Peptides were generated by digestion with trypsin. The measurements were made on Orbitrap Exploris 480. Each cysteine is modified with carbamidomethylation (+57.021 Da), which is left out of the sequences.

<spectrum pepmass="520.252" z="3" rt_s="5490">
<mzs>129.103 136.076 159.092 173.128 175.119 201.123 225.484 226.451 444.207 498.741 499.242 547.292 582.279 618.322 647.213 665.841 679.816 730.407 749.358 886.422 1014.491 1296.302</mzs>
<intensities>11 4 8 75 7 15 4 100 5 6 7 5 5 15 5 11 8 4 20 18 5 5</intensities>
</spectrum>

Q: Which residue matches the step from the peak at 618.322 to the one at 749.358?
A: The separation is 131.036, consistent with methionine (M) at residue mass 131.040.

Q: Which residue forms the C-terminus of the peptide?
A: Arginine, symbol R.

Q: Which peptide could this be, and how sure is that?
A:
1. TVASWQHMATEAAR (firm)

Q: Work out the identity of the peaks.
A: [(159.09, "imm. W"), (173.13, "a2"), (175.12, "y1"), (201.12, "b2"), (498.74, "y9-H2O++"), (547.29, "y5"), (618.32, "y6"), (679.82, "y12++"), (749.36, "y7"), (886.42, "y8"), (1014.49, "y9")]

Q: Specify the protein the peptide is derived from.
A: Laminin subunit gamma-3 (LAMC3, Q9Y6N6), residues 1278 to 1291.